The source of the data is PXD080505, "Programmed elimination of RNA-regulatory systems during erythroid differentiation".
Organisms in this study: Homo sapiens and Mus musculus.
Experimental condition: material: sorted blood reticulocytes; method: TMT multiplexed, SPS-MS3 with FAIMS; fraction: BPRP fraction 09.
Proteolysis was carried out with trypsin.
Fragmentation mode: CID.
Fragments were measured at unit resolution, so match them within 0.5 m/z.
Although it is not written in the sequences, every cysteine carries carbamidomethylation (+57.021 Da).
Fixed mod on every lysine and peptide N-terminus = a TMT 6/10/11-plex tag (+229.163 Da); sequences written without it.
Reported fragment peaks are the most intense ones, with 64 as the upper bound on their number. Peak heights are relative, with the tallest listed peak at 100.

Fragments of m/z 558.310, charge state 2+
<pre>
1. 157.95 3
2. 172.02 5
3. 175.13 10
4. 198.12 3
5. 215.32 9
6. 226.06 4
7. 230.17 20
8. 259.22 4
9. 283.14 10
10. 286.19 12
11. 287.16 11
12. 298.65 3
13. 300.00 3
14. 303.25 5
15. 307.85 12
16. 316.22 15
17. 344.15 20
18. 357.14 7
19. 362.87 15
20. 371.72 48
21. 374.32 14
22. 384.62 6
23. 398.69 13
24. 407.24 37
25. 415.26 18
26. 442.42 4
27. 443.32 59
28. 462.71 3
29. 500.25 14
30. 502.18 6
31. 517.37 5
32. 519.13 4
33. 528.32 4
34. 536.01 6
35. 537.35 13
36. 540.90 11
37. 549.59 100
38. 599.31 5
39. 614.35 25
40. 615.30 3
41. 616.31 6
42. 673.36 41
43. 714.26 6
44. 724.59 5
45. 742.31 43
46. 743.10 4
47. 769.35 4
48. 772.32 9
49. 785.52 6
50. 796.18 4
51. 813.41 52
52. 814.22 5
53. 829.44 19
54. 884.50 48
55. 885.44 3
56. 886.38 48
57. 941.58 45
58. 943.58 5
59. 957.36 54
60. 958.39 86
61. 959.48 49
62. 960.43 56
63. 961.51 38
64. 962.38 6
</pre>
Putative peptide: GGVGNQAAGR (prob. 99%)
Mods: only the fixed ones | Molecular formula: C42[13C]4H79N16[15N]O15 | Monoisotopic mass: 1114.6046 Da | Bond coverage: 9 of 9 | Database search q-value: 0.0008 | Observed mass: 1114.605 Da
Peak labels:
mz,ion
175.13,y1+
259.22,a1+
286.19,y3-NH3+
287.16,b1+
303.25,y3+
316.22,a2+
344.15,b2+
357.14,y4-NH3+
374.32,y4+
415.26,a3+
443.32,b3+
500.25,b4+
549.59,precursor-H2O++
599.31,y6-NH3+
614.35,b5+
615.30,b5+ isotope
616.31,y6+
673.36,y7+
742.31,b6+
772.32,y8+
785.52,a7+
813.41,b7+
814.22,b7+ isotope
829.44,y9+
884.50,b8+
885.44,b8+ isotope
941.58,b9+